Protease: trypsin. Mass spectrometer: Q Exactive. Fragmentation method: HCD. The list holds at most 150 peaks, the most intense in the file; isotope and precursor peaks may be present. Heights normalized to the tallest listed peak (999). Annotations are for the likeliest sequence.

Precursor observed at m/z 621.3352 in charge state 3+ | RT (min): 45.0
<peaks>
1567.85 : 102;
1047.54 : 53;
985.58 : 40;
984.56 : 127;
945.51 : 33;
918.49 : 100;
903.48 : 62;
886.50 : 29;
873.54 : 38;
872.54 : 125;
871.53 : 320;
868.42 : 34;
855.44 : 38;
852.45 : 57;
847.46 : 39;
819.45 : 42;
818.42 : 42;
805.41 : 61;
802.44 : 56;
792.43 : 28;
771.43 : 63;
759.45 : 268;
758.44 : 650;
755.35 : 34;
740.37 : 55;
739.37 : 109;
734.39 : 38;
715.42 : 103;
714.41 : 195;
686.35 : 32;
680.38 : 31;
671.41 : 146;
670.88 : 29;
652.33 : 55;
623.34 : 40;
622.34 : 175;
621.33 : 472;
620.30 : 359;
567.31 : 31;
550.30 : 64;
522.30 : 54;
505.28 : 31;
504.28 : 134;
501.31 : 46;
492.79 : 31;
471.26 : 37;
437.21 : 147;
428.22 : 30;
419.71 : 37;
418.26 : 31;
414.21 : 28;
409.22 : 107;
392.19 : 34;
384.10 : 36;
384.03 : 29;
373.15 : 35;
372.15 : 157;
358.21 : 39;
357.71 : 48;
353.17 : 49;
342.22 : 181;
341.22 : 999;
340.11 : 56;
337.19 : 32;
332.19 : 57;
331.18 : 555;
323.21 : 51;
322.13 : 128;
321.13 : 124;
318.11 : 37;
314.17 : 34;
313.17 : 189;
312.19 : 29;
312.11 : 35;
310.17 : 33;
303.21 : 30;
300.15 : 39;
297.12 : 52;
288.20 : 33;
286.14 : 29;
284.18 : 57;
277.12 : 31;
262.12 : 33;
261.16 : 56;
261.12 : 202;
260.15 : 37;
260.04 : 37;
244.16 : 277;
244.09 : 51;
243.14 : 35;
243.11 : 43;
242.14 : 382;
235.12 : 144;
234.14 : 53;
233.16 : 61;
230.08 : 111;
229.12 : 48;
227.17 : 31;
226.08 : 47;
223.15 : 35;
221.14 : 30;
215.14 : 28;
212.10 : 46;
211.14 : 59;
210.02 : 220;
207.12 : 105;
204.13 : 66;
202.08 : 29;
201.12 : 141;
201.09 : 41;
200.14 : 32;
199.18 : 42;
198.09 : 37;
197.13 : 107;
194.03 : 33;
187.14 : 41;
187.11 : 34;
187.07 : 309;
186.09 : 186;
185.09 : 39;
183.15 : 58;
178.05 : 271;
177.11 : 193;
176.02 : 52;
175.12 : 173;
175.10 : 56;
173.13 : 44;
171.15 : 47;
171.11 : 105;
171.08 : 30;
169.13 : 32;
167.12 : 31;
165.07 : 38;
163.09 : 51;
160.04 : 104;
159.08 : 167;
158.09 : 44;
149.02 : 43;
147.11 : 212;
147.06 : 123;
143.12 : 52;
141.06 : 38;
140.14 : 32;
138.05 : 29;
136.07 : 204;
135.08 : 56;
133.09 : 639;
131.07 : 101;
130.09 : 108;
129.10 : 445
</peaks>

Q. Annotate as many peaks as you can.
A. 341.22 [y3]; 129.10 [y1-H2O]; 244.16 [y2]; 147.11 [y1]; 136.07 [imm Y]; 714.41 [y6]; 342.22 [y3 iso1]; 437.21 [int GELH]; 504.28 [y4]; 130.09 [y1-NH3]; 171.11 [b2]; 918.49 [b9]; 550.30 [b5]; 522.30 [a5]; 1047.54 [b10]; 143.12 [a2]; 323.21 [y3-H2O]; 357.71 [y6(2+)]; 847.46 [b8]; 300.15 [b3]; 358.21 [y6(2+) iso1]; 734.39 [b7]; 471.26 [int PLYP]; 505.28 [y4 iso1]; 312.19 [int TPL]

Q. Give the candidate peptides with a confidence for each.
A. {"IGELHPSLAETPLYPPK": "99%"}

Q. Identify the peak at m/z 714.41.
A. That's y6 at m/z 714.41, in other words the last 6 residues (PLYPPK), charge 1+.